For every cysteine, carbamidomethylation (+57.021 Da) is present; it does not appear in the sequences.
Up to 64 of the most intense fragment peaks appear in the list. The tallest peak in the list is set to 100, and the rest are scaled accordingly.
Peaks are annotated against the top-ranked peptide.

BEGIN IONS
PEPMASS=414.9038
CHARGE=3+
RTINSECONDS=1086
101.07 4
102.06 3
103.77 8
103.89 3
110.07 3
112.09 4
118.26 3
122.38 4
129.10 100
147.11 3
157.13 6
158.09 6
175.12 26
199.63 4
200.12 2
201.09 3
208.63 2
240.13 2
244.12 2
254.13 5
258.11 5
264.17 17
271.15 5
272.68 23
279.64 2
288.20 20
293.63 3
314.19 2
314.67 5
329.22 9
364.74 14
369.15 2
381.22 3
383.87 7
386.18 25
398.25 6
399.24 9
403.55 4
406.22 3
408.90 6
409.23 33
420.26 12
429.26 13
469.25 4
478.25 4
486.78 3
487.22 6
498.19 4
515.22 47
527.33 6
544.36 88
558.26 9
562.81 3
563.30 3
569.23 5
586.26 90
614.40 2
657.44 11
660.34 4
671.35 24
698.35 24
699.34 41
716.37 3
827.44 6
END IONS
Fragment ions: 175.12 -> y1 +R, 288.20 -> y2 +L, 208.63 -> y3++ +Q, 544.36 -> y4 +K, 272.68 -> y4++, 657.44 -> y5 +I, 329.22 -> y5++, 364.74 -> y6++ +A, 429.26 -> y7++ +E, 486.78 -> y8++ +D, 271.15 -> b2 +NR, 386.18 -> b3 +D, 515.22 -> b4 +E, 258.11 -> b4++, 586.26 -> b5 +A, 293.63 -> b5++, 699.34 -> b6 +I, 827.44 -> b7 +K, 478.25 -> b8++ +Q, 158.09 -> y1-NH3, 398.25 -> y3-H2O, 399.24 -> y3-NH3, 200.12 -> y3-NH3++, 527.33 -> y4-NH3, 264.17 -> y4-NH3++, 420.26 -> y7-H2O++, 254.13 -> b2-NH3, 369.15 -> b3-NH3, 498.19 -> b4-NH3, 569.23 -> b5-NH3, 469.25 -> b8-H2O++, 558.26 -> a5, 671.35 -> a6, 408.90 -> prec-H2O+++, 409.23 -> prec-NH3+++, 201.09 -> internal-EA, 101.07 -> Q immonium, 102.06 -> E immonium, 112.09 -> R-NH3 immonium
Peptide candidates:
  NRDEAIKQLR: very high, 99%
Modified residues: none
Chemical formula: C51H91N19O17
Error: +4.4 ppm
From protein: Myosin-9 (MYH9, P35579)
Protein positions: 1632-1641
Residues the ladder does not order: N1-R2

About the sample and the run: Sample from Homo sapiens. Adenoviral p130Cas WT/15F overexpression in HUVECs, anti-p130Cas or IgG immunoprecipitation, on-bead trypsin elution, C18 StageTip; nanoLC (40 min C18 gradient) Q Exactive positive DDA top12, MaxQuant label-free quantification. The sample: strain: HUVEC; material: endothelial cell lysate immunoprecipitate; treatment: untreated; time: 0 min; method: nanoLC-MS/MS Q Exactive, label-free DDA. The sample was digested using trypsin. These are HCD spectra.